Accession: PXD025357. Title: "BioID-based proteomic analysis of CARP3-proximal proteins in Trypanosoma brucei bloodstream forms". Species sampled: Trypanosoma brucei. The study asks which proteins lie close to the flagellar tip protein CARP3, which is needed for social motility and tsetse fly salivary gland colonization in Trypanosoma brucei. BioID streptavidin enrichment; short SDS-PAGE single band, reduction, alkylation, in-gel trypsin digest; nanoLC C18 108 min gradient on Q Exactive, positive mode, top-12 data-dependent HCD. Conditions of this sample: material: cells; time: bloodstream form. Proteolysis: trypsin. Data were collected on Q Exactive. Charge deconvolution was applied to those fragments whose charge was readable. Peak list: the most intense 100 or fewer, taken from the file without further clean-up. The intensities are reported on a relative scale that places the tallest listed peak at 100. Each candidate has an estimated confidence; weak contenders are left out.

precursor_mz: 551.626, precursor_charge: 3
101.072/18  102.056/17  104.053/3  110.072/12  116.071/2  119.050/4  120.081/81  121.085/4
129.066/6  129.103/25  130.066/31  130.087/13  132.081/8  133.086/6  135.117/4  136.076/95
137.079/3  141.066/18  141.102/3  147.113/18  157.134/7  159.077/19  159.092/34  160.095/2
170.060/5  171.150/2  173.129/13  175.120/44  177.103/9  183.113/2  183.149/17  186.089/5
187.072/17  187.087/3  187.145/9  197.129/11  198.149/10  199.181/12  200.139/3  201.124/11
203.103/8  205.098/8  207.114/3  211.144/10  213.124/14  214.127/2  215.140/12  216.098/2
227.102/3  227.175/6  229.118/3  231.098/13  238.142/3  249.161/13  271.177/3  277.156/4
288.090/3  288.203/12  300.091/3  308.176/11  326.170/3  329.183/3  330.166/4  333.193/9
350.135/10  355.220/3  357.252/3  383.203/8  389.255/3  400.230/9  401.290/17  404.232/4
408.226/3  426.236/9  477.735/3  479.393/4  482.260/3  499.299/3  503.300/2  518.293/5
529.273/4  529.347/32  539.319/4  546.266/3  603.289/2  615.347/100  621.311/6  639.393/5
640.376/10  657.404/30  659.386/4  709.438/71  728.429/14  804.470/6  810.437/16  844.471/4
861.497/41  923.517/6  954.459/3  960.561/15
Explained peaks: [(175.120, "y1"), (288.203, "y2"), (401.290, "y3"), (529.347, "y4"), (657.404, "y5"), (804.470, "y6"), (861.497, "y7"), (960.561, "y8"), (187.072, "b2"), (350.135, "b3"), (271.177, "y2-NH3"), (640.376, "y5-NH3"), (844.471, "y7-NH3"), (159.077, "a2"), (330.166, "int TEV"), (101.072, "imm(Q)"), (102.056, "imm(E)"), (120.081, "imm(F)"), (136.076, "imm(Y)"), (121.085, "imm(F) M+1"), (137.079, "imm(Y) M+1")]
Putative peptide: GEYLTEVGFQQLLR
Match confidence: almost certain, 99%
Modifications: none
Molecular formula: C75H117N19O23
Intensity explained: 39%
Bond coverage: 10 of 13
Protein match: Uncharacterized protein (Tb09.160.5670, Q38EI1)
Location: 326-339
Neutral mass: 1651.856 Da